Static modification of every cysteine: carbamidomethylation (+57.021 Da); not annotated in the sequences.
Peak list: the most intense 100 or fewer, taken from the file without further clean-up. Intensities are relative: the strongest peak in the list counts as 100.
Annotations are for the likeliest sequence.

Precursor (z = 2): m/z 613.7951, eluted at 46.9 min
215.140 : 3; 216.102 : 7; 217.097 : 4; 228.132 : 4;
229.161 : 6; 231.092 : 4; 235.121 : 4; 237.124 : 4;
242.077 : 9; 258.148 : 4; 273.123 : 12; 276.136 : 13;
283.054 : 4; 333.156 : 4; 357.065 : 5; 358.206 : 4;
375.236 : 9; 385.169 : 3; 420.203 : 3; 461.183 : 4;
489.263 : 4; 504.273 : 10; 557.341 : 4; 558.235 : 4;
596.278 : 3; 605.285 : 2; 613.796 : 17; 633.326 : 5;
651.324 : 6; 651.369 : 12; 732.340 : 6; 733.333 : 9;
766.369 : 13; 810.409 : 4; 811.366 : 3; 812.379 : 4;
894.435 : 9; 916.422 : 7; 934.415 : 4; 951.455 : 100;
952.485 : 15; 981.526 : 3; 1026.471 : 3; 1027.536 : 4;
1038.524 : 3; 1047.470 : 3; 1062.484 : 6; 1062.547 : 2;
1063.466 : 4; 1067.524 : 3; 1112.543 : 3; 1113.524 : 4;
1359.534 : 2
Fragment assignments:
- 375.236: y3
- 504.273: y4
- 766.369: y6
- 894.435: y7
- 951.455: y8
- 276.136: b2
- 333.156: b3
- 358.206: y3-NH3
- 934.415: y8-NH3
- 1062.484: y9-NH3
- 558.235: b5-H2O
- 605.285: precursor-NH3^2
- 613.796: precursor^2
Proposed sequence: FQGQDFESLR
How sure: 0.99
Also possible: nothing close
Mods: none | Formula: C54H79N15O18 | Calculated mass: 1225.5728 Da | Error: +2.4 ppm | Explained intensity: 50% | Bonds covered: 5 of 9

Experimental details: Sample organism: Oncorhynchus mykiss. Rainbow trout were bath-exposed to Yersinia ruckeri biotype 1 (CSF007-82) or biotype 2 (A7959-11), or mock-exposed to sterile broth, and the posterior intestinal mucosa was sampled to profile proteome changes. Pools of three fish form three biological replicates per group; these runs are the information-dependent acquisition runs at 3 days post exposure. Experimental condition: material: posterior intestinal mucosa; treatment: Yersinia ruckeri biotype 1 (CSF007-82) bath exposure; time: 3 days post exposure; extract: FASP tryptic digest. Digestion: trypsin. These spectra were measured on TripleTOF 5600.